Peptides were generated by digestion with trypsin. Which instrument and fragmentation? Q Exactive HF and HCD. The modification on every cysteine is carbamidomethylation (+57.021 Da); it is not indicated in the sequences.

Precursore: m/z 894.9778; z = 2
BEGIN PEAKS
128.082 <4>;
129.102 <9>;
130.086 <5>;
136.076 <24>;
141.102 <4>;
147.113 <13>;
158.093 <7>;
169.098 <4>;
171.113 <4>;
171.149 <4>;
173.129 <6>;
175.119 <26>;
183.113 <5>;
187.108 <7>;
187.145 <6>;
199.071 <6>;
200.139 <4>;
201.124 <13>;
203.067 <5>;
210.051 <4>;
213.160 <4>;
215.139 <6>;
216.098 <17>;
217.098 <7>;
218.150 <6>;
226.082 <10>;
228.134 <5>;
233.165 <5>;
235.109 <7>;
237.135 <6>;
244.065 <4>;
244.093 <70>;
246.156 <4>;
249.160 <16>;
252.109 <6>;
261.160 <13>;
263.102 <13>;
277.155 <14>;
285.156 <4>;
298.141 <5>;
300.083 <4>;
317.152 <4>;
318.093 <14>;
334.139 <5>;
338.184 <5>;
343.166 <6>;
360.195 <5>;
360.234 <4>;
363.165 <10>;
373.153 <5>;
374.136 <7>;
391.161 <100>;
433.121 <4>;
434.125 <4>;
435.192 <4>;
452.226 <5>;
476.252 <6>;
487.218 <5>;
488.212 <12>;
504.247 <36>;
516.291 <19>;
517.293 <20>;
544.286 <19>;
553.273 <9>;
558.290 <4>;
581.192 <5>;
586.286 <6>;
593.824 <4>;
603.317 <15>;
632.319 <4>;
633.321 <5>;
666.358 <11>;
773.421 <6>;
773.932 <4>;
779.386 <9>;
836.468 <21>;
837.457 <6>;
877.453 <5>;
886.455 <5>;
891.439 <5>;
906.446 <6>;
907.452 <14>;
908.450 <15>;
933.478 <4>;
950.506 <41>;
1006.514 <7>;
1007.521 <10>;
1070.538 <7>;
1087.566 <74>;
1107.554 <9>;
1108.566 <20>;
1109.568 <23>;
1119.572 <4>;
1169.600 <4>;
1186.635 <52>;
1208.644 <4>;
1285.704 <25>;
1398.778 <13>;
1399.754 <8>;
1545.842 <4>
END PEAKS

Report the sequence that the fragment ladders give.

Taking the precursor at m/z 894.9778 with its charge of 2+, we get a neutral mass of 1787.941 Da.

y series read C-terminus first; origin at water plus a proton (19.018):
y1 175.119: +156.101 = R
y2 338.184: +163.065 = Y
y3 452.226: +114.042 = N
y4 553.273: +101.047 = T
y5 666.358: +113.085 = L/I
y7 836.468: +170.110 = a gap that could be A + V, or G + L/I
y8 950.506: +114.038 = N
y9 1087.566: +137.060 = H
y10 1186.635: +99.069 = V
y11 1285.704: +99.069 = V
y12 1398.778: +113.074 = L/I
y13 1545.842: +147.064 = F
Going from the last y ion to the whole peptide (MH+): 243.11 = a gap that could be D + K, or G + W

b series (read from the N-terminus; start 1.007, a proton):
b2 244.093: +243.086 = a gap that could be D + Q, or E + N, or G + W
b3 391.161: +147.068 = F
b4 504.247: +113.086 = L/I
b5 603.317: +99.070 = V

Partial sequence: <gap 243.086>FLVVHN<gap 170.110>LTNYR. L stands for leucine or isoleucine, which have the same mass.

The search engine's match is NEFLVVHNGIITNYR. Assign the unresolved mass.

NE accounts for the 243.086 gap (calc. 243.086).
GI accounts for the 170.110 gap (calc. 170.106).
Peptide mass: 1787.932 Da (calculated).

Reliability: firm
Fragment matches:
175.119: y1
338.184: y2
452.226: y3
553.273: y4
666.358: y5
836.468: y7
950.506: y8
1087.566: y9
544.286: y9^2
1186.635: y10
593.824: y10^2
1285.704: y11
1398.778: y12
1545.842: y13
244.093: b2
391.161: b3
504.247: b4
603.317: b5
158.093: y1-NH3
933.478: y8-NH3
1070.538: y9-NH3
1169.600: y10-NH3
226.082: b2-H2O
373.153: b3-H2O
374.136: b3-NH3
487.218: b4-NH3
586.286: b5-NH3
216.098: a2
363.165: a3
476.252: a4
886.455: parent-NH3^2
171.113: GI internal
187.145: IT-CO internal
213.160: LV internal
215.139: IT internal
233.165: FL-CO internal
237.135: VH internal
252.109: HN internal
261.160: FL internal
285.156: NGI internal
136.076: Y immonium